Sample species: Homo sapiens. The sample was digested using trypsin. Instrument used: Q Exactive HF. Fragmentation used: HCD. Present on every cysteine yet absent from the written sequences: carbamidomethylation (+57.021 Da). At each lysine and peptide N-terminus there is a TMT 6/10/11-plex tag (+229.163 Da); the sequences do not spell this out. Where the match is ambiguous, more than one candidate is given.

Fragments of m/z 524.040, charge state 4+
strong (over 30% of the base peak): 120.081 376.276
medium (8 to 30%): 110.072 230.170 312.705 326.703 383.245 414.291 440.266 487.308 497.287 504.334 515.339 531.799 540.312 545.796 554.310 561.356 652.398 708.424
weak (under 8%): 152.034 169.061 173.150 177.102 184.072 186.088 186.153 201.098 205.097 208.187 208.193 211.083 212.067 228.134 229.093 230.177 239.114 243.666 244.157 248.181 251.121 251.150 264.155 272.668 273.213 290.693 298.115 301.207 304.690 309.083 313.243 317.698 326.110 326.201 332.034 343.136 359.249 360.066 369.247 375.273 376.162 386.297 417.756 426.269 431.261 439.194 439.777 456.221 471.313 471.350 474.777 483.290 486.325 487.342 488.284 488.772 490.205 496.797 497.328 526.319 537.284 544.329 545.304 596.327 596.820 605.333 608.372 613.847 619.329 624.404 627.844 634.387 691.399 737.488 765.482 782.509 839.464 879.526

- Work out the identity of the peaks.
  376.276 y1+ +K, 504.334 y2+ +Q, 561.356 y3+ +G, 708.424 y4+ +F, 839.464 y5+ +M, 301.207 b1+ +A, 414.291 b2+ +I, 515.339 b3+ +T, 652.398 b4+ +H, 326.703 b4++, 765.482 b5+ +L, 383.245 b5++, 879.526 b6+ +N, 440.266 b6++, 497.287 b7++ +N, 554.310 b8++ +N, 627.844 b9++ +F, 359.249 y1-NH3+, 486.325 y2-H2O+, 487.308 y2-NH3+, 244.157 y2-NH3++, 544.329 y3-NH3+, 272.668 y3-NH3++, 691.399 y4-NH3+, 497.328 b3-H2O+, 634.387 b4-H2O+, 317.698 b4-H2O++, 431.261 b6-H2O++, 488.284 b7-H2O++, 488.772 b7-NH3++, 545.304 b8-H2O++, 545.796 b8-NH3++, 619.329 b9-NH3++, 273.213 a1+, 386.297 a2+, 487.342 a3+, 624.404 a4+, 737.488 a5+, 177.102 int. FG-CO, 186.088 int. GQ, 201.098 int. NN-CO, 205.097 int. FG, 228.134 int. LN, 229.093 int. NN, 239.114 int. TH, 251.150 int. HL, 343.136 int. NNN, 376.162 int. NNF, 456.221 int. LNNN, 490.205 int. NNNF, 110.072 imm(H), 120.081 imm(F), 230.170 tag ion

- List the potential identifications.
  AITHLNNNFMFGQK
Posterior probability: 99%
Competing matches: n/a

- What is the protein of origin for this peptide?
  Heterogeneous nuclear ribonucleoprotein L (HNRNPL, P14866), residues 435 to 448.

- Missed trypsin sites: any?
  None.